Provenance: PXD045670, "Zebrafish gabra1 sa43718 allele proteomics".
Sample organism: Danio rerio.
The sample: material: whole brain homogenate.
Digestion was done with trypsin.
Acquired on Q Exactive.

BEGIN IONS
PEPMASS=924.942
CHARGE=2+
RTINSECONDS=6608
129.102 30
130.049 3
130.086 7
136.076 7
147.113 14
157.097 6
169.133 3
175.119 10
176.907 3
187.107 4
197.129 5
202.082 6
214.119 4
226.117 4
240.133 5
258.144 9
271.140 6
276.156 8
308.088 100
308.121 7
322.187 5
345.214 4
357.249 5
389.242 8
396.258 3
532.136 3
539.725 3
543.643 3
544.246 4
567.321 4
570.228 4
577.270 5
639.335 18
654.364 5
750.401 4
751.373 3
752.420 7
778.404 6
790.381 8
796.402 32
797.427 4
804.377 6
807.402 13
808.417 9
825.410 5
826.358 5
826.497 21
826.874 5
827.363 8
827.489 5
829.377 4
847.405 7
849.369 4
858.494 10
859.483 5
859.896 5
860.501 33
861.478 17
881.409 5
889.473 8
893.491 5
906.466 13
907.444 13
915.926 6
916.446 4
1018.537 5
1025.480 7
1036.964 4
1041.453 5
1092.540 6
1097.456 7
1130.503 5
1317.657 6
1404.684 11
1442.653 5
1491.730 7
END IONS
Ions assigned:
147.113  y1
276.156  y2
389.242  y3
639.335  y5
752.420  y6
889.473  y7
1018.537  y8
1317.657  y11
1404.684  y12
1491.730  y13
157.097  b2
271.140  b3
1097.456  b11
130.086  y1-NH3
258.144  y2-H2O
1442.653  b14-H2O
129.102  a2
915.926  parent-H2O^2
136.076  Imm-Y
Peptide candidates:
1. GVNSSSNNAEHISYLEK - secure
Molecular formula: C77H121N23O30 | Share of listed intensity explained: 26% | Bond coverage: 12 of 16 | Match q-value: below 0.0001 | Organism: Danio rerio